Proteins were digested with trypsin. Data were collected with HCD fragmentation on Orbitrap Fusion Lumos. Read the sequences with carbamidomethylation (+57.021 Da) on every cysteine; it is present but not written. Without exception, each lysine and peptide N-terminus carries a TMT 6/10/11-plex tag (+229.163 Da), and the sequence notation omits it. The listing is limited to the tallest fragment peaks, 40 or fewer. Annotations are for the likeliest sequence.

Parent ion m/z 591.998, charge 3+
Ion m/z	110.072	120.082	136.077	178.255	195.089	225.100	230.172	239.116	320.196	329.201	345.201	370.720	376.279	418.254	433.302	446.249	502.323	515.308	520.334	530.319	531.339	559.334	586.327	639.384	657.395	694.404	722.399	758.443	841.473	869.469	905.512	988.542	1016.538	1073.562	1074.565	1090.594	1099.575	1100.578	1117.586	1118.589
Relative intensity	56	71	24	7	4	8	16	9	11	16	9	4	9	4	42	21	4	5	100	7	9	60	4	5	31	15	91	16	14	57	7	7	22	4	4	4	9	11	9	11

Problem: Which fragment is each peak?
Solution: 110.072 [Imm-H]; 120.082 [Imm-F]; 136.077 [Imm-Y]; 225.100 [int. HS]; 230.172 [whole tag]; 239.116 [int. TH]; 320.196 [y4-H2O++]; 329.201 [y4++]; 345.201 [b1+]; 370.720 [y5-H2O++]; 376.279 [y1+]; 418.254 [a2+]; 433.302 [y2+]; 446.249 [b2+]; 502.323 [y3-H2O+]; 520.334 [y3+]; 531.339 [a3+]; 559.334 [b3+]; 586.327 [precursor-NH3+++]; 639.384 [y4-H2O+]; 657.395 [y4+]; 694.404 [a4+]; 722.399 [b4+]; 758.443 [y5+]; 841.473 [a5+]; 869.469 [b5+]; 905.512 [y6+]; 988.542 [a6+]; 1016.538 [b6+]; 1099.575 [b7-H2O+]; 1100.578 [b7-H2O+ M+1]; 1117.586 [b7+]; 1118.589 [b7+ M+1]

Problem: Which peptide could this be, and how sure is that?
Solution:
1. DTLYFFTHSGK (very strong)

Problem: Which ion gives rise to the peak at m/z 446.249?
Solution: The peak at m/z 446.249 is assigned to b2+, which represents the first 2 residues (DT), charge 1+.

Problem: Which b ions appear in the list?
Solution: b1, b2, b3, b4, b5, b6 and b7.